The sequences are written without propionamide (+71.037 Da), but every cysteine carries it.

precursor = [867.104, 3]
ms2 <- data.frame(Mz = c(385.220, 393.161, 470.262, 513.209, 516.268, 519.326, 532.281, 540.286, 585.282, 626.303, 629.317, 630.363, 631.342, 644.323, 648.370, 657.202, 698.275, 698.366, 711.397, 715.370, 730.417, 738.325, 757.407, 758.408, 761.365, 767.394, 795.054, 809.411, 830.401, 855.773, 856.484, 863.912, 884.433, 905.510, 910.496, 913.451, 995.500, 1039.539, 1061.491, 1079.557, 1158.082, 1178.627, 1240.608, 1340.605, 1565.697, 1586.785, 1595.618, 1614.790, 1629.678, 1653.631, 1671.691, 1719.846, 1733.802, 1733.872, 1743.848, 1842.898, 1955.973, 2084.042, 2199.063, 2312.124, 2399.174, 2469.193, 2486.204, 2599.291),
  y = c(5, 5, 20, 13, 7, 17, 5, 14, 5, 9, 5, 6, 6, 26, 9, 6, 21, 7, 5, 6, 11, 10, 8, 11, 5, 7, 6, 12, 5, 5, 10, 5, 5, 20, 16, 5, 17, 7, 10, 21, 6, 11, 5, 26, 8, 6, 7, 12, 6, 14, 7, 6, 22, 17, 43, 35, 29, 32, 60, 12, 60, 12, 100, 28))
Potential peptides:
* ISSLDQLVEGESYVCGSIEPFKK, probability 0.99
Modified residues: only the fixed ones
Monoisotopic mass: 2598.2887 Da
Share of listed intensity explained: 67%
Taxon: Homo sapiens
Order taken from the database: G10-Y13, G16-I18, P20-K23
Peak identities:
y22	2486.204
y19	2199.063
y21	2399.174
y15	1743.848
y16	1842.898
y18	2084.042
y17	1955.973
precursor	2599.291
b6	644.323
b16-H2O	1733.802
y9	1079.557
int LDQL	470.262
y8	905.510
y4	519.326
y9++	540.286
y20	2312.124
y22-NH3	2469.193
y14	1614.790
y10	1178.627
b8	856.484
y5	648.370
b6-H2O	626.303
b7	757.407
b5	516.268
y5-H2O	630.363
y5-NH3	631.342
y16-NH3++	913.451
y15-NH3++	863.912
b12-H2O	1240.608

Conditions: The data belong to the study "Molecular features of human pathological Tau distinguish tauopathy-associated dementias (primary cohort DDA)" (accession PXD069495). Sample origin: Homo sapiens. Sample conditions: material: cerebral cortex; clinical group: chronic traumatic encephalopathy; extract: sarkosyl-insoluble fraction. Proteolysis was carried out with trypsin. MS/MS acquired on timsTOF Pro.